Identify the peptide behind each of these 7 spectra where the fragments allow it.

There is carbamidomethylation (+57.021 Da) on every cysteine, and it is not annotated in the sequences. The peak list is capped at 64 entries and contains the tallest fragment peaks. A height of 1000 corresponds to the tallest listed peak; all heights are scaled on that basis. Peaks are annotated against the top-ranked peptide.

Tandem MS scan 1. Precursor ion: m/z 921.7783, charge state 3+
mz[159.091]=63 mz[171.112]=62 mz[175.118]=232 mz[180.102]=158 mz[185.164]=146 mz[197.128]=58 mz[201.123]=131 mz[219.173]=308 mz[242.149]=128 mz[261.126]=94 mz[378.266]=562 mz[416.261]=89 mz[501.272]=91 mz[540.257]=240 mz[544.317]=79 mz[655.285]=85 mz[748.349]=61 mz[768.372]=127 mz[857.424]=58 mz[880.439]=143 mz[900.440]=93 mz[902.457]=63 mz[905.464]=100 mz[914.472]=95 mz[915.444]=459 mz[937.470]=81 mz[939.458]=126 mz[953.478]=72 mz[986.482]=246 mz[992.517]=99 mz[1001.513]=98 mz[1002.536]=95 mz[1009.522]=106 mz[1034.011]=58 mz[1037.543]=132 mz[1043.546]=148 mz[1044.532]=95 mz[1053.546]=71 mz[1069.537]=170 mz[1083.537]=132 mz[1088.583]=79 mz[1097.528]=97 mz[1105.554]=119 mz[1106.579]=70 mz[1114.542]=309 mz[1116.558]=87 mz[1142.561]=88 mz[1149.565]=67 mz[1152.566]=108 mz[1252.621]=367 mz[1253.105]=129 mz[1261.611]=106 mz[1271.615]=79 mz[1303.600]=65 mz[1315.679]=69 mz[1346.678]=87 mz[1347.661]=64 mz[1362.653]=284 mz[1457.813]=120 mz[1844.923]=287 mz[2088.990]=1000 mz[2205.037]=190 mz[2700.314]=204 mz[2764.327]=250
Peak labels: y_1+ +R 175.118, y_4+ +FMS 540.257, y_5+ +D 655.285, y_6+ +I 768.372, y_7+ +F 915.444, y_8+ +A 986.482, y_9+ +Q 1114.542, y_10+ +F 1261.611, y_11+ +T 1362.653, y_18++ 1034.011, b_2+ +IM[+15.9949] 261.126, y_9-NH3+ 1097.528, b_2-CH4SO+ 197.128, b_16-H2O++ 880.439
ID: IM[+15.9949]SLVDPNHSGLVTFQAFIDFMSR plus a sodium ion in place of a proton (+21.982 Da), site not determined (uncertain, 40%)

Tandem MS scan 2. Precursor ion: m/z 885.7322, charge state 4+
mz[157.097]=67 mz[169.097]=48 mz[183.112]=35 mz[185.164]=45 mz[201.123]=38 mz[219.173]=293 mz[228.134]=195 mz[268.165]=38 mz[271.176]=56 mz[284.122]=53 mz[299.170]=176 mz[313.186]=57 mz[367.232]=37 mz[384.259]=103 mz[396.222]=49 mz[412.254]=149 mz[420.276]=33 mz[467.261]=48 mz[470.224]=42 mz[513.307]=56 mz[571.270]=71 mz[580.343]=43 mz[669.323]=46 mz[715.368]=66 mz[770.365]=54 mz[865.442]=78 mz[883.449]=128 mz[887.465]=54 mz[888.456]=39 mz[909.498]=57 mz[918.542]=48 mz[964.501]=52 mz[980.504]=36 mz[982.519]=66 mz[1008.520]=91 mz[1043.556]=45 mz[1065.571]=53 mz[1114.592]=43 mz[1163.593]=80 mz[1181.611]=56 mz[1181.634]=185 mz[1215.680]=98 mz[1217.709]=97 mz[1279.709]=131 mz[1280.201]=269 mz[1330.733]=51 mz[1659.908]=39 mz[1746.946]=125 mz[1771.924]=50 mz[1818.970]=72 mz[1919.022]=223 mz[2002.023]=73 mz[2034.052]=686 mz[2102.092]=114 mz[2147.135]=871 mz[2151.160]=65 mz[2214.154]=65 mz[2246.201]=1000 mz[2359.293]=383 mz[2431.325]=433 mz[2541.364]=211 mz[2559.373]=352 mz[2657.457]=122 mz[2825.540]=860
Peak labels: y_11+ 1217.709, y_15+ 1659.908, y_16+ +S 1746.946, y_17++ +A 909.498, y_18+ +T 1919.022, y_19+ +D 2034.052, y_20+ +L 2147.135, y_21+ +V 2246.201, y_22+ +I 2359.293, y_25+ +VQA 2657.457, y_27+ +PA 2825.540, y_30+++ +TSD 1043.556, b_2+ +GV 157.097, b_3+ +A 228.134, b_4+ +A 299.170, b_5+ +L 412.254, b_6+ +T 513.307, b_10+ 883.449, b_11+ +V 982.519, b_13+ +QA 1181.611, y_19-H2O++ 1008.520, y_21-H2O++ 1114.592, y_24-NH3+ 2541.364, b_10-H2O+ 865.442, b_11-H2O+ 964.501, b_13-H2O+ 1163.593, a_4+ 271.176, a_5+ 384.259, int. PA 169.097, int. SL-H2O 183.112, int. SL 201.123, int. PAV 268.165, int. DPA 284.122, int. QAI 313.186, int. PAVQ 396.222, int. PAVQA 467.261, int. PAVQAI 580.343
ID: GVAALTSDPAVQAIVLDTASDVLDKASSLIEEAK[+14.0157]K (outside chance, 35%) or GVAALTSDPAVQAIVLDTASDVLDK[+14.0157]ASSLIEEAKK (outside chance, 30%) or GVAALTSDPAVQAIVLDTASDVLDKASSLIE[+14.0157]EAKK (outside chance, 5%) or GVAALTSDPAVQAIVLDTASDVLDKASSLIEE[+14.0157]AKK (outside chance, 5%)

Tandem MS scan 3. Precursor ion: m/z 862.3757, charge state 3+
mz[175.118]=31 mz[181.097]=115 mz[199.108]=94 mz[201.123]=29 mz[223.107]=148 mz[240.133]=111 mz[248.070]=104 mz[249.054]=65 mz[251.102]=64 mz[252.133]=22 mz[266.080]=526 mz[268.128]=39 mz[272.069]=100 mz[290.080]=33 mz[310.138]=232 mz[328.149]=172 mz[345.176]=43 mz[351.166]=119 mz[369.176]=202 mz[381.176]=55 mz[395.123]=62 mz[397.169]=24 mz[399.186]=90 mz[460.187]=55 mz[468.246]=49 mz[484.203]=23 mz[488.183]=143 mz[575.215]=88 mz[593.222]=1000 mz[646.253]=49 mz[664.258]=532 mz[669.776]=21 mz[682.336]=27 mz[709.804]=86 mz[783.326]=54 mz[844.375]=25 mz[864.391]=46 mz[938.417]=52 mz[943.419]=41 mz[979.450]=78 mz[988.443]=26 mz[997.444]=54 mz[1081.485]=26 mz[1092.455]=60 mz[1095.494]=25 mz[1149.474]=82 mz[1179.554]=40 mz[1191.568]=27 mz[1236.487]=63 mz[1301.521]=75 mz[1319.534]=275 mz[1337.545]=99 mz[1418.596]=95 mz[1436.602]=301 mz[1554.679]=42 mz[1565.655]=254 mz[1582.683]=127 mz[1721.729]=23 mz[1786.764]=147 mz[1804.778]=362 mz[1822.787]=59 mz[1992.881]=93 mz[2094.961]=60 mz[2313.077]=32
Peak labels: y_2+ +CS 266.080, y_3+ +E 395.123, y_5+ +PT 593.222, y_6+ +A 664.258, y_8+ +TV 864.391, b_2+ +SY 251.102, b_9+ 1092.455, b_10+ +G 1149.474, b_11+ +S 1236.487, b_12+ +T 1337.545, b_13+ +V 1436.602, b_14+ +E 1565.655, b_14++ 783.326, b_15+ +K[+27.9949] 1721.729, b_16+ +T 1822.787, b_18+ +VA 1992.881, y_2-H2O+ 248.070, y_5-H2O+ 575.215, y_6-H2O+ 646.253, b_12-H2O+ 1319.534, b_13-H2O+ 1418.596, b_13-H2O++ 709.804, b_16-H2O+ 1804.778, b_18-NH3++ 988.443, a_2+ 223.107, a_3+ 310.138, int. PT-H2O 181.097, int. PT 199.108, int. VT 201.123, int. EC-H2O 272.069, int. EC 290.080, int. PTE 328.149, int. GSTV 345.176, int. APTE 399.186, int. PTEC 488.183
ID: SYSCQVTHEGSTVEK[+27.9949]TVAPTECS (probable, 90%)
PTMs: formylation on K15 | Error: -0.2 ppm

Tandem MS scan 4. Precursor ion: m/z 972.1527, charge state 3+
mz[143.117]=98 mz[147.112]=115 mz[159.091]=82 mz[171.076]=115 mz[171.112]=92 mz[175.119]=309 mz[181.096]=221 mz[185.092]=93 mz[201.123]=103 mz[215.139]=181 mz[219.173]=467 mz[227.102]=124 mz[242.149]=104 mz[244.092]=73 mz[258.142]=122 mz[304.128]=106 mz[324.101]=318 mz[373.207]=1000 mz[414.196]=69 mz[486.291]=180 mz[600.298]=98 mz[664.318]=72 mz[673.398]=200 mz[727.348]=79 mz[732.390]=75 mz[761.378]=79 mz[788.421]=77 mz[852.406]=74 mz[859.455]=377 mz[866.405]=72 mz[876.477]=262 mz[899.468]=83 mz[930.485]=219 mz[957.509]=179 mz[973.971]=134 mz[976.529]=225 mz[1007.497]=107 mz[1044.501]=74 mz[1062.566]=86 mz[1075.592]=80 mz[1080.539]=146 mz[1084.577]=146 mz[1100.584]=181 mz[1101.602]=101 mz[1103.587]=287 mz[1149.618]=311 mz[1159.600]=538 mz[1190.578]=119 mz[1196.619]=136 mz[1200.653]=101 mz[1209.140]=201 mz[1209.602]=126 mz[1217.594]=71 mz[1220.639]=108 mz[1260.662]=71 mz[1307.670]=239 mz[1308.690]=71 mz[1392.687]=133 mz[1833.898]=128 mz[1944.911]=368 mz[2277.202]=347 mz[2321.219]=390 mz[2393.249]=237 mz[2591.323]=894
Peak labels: y_1+ +R 175.119, y_6+ 673.398, y_7+ +D 788.421, y_8+ +A 859.455, y_9+ +A 930.485, y_11+ +GL 1100.584, y_20++ 1103.587, y_21+ +A 2277.202, y_22++ +D 1196.619, y_23++ +Q 1260.662, y_24+ +A 2591.323, b_2+ +YC 324.101, b_22-H2O++ 1190.578, int. GLA 242.149, int. VGT 258.142
ID: YCAQDAFFQVK[+14.0157]EVDVGLAADVGTLQR (outside chance, 25%) or YCAQDAFFQVKE[+14.0157]VDVGLAADVGTLQR (outside chance, 5%)

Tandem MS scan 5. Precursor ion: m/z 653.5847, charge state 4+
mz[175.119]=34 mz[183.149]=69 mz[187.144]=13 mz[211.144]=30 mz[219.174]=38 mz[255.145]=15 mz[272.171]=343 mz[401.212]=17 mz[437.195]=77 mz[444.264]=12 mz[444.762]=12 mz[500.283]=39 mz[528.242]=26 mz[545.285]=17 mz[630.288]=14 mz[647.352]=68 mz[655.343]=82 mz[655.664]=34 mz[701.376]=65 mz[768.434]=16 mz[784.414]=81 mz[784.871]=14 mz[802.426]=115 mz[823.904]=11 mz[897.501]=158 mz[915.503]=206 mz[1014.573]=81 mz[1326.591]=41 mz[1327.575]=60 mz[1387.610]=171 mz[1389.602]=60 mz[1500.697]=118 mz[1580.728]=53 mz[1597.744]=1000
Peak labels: y_1+ +R 175.119, y_2+ +P 272.171, y_3+ +E 401.212, y_4+ +V 500.283, y_5+ +F 647.352, y_11+ 1387.610, y_12+ +I 1500.697, y_13+ +P 1597.744, b_4+ 545.285, b_6+ +GV 701.376, b_7+ +T 802.426, b_8+ +L 915.503, b_9+ +V 1014.573, y_2-NH3+ 255.145, y_13-NH3+ 1580.728, b_7-H2O+ 784.414, b_8-H2O+ 897.501, int. PI-CO 183.149, int. PI 211.144
ID: FFLHGVTLVPIEEFSPEFVEPR with a sodium ion in place of a proton (+21.982 Da) (unlocalised) (probable, 90%)

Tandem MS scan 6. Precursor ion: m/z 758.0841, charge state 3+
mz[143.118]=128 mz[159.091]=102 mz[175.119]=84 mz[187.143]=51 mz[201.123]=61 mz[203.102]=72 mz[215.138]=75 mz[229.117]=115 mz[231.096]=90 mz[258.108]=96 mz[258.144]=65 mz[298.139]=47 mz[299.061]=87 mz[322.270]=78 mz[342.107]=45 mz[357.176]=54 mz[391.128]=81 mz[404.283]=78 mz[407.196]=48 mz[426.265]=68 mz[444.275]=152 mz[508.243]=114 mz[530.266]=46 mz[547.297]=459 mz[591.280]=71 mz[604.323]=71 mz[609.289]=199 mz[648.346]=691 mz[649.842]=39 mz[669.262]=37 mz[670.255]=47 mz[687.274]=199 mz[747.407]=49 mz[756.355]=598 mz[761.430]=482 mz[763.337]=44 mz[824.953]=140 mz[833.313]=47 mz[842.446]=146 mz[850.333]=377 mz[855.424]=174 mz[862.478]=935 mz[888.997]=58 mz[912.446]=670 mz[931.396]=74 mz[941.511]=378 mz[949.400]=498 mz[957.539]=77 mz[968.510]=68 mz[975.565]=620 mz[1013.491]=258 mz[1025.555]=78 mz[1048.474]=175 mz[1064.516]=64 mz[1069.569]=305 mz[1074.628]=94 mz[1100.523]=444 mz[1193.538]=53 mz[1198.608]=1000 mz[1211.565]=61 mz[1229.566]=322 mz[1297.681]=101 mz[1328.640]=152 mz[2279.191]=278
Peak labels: y_1+ +R 175.119, y_4+ +PFQ 547.297, y_5+ +T 648.346, y_6+ +I 761.430, y_7+ +T 862.478, y_8+ +L 975.565, y_9+ +V 1074.628, b_2+ +TE 231.096, b_3+ +C 391.128, b_7+ 842.446, b_8+ +V 941.511, b_9+ +Q 1069.569, b_10+ +E 1198.608, b_11+ +V 1297.681, y_4-NH3+ 530.266, b_13-H2O++ 747.407, a_2+ 203.102, int. LT-CO 187.143, int. EV-CO 201.123, int. LT 215.138, int. EV 229.117, int. QE 258.108, int. VQE 357.176
ID: TECIK[+14.0157]PVVQEVLTITPFQR (probable, 85%)
PTMs: methylation on K5 | Error: +0.3 ppm

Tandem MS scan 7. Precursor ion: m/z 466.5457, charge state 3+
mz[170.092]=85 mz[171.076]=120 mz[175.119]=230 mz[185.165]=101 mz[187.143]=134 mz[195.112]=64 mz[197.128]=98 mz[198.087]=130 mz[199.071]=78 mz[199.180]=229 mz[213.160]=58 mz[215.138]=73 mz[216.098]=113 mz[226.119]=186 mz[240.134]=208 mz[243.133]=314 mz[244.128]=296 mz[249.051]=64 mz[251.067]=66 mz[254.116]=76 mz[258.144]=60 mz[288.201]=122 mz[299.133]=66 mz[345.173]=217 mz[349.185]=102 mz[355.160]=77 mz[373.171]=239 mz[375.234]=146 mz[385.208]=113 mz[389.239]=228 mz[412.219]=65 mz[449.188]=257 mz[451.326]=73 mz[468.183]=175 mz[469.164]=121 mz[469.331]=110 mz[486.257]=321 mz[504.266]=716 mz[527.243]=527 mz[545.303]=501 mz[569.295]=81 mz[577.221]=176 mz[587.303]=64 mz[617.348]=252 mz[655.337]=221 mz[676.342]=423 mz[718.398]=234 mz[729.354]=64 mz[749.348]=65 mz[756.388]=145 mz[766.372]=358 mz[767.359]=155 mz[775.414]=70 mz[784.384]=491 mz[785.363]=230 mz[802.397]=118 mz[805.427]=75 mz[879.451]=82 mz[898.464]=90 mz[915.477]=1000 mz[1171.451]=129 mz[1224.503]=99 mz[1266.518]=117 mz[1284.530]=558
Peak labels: y_1+ +R 175.119, y_2+ +L 288.201, y_3+ +S 375.234, y_9+ 1171.451, y_10+ +L 1284.530, y_4-NH3++ 244.128, y_6-NH3+ 729.354, y_9-H2O++ 577.221, y_10-H2O+ 1266.518, a_2+ 199.180
ID: LLEEENQESLR and a calcium ion in place of two protons (+37.947 Da), position not fixed by the fragments (probable, 90%)

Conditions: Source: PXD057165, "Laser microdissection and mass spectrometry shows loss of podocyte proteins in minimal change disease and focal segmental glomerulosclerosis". The sample was sourced from Homo sapiens. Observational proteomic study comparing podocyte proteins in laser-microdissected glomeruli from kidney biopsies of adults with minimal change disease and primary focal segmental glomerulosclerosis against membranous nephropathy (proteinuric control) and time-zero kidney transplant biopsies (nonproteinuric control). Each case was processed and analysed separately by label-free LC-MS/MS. The digest was prepared with trypsin. Tandem mass spectra were obtained on Q Exactive.